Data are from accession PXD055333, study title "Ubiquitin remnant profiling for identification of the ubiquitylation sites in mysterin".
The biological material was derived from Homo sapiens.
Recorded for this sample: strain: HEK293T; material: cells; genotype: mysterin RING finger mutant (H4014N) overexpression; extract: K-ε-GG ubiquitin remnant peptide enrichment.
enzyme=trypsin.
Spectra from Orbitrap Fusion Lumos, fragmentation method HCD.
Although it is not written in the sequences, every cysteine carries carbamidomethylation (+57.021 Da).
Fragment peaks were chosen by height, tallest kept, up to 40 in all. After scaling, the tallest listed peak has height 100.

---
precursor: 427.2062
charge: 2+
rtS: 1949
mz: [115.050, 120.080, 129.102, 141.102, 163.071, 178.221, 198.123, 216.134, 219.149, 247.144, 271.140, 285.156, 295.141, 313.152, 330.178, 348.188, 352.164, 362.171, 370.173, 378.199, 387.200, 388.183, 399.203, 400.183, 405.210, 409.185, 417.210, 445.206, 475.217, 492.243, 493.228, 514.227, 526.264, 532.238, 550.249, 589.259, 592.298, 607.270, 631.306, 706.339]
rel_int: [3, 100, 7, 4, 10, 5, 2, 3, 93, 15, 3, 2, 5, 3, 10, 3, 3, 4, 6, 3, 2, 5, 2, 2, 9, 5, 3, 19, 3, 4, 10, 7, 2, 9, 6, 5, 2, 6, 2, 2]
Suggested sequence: FVDSK[+114.0429]SG
Conf.: 99%
PTMs: a diglycine remnant of ubiquitin on K5; Intensity explained: 77%; Order not fixed by the main ion series: S6-G7
Ions assigned: 120.080 -> Imm-F; 163.071 -> y2; 219.149 -> a2; 247.144 -> b2; 330.178 -> SK[+114.0429] internal; 362.171 -> b3; 387.200 -> y3-18; 388.183 -> y3-17; 405.210 -> y3; 417.210 -> SK[+114.0429]S internal; 445.206 -> DSK[+114.0429] internal; 475.217 -> y4-17; 492.243 -> y4; 532.238 -> DSK[+114.0429]S internal; 589.259 -> y5-18; 607.270 -> y5; 706.339 -> y6